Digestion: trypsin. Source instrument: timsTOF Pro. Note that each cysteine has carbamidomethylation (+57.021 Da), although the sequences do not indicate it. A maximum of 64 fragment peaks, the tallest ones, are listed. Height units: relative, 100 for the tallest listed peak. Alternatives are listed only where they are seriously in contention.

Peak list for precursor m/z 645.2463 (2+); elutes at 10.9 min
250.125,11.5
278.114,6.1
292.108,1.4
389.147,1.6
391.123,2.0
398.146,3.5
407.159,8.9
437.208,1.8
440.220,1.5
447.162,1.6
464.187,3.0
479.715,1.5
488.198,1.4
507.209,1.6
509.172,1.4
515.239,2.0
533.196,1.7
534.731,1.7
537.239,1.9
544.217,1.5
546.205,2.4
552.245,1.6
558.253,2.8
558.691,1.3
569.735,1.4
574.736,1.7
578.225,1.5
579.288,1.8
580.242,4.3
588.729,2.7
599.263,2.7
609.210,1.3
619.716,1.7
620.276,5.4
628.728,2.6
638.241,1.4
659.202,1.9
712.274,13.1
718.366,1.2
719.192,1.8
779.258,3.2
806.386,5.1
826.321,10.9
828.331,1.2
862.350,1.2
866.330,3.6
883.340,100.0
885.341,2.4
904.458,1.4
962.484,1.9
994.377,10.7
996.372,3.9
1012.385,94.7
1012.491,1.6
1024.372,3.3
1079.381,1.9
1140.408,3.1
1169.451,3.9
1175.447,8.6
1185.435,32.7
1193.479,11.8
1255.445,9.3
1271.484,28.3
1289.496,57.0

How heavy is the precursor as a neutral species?
In daltons, 1288.478, from (m/z − 1.00728) × 2.

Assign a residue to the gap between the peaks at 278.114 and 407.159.
That is a gap of 129.045, so it matches glutamate (E) (residue mass 129.043).

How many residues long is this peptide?
Its length is 10 residues.

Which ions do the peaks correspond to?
{"b2": 278.114, "b3-H2O": 389.147, "b3": 407.159, "b5": 578.225, "y5": 712.274, "y6": 826.321, "y7": 883.340, "y8-H2O": 994.377, "y8": 1012.385, "y9": 1175.447, "precursor": 1289.496}

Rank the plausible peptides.
- NYEGNDCFDR (0.98)

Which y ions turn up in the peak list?
y5, y6, y7, y8 and y9.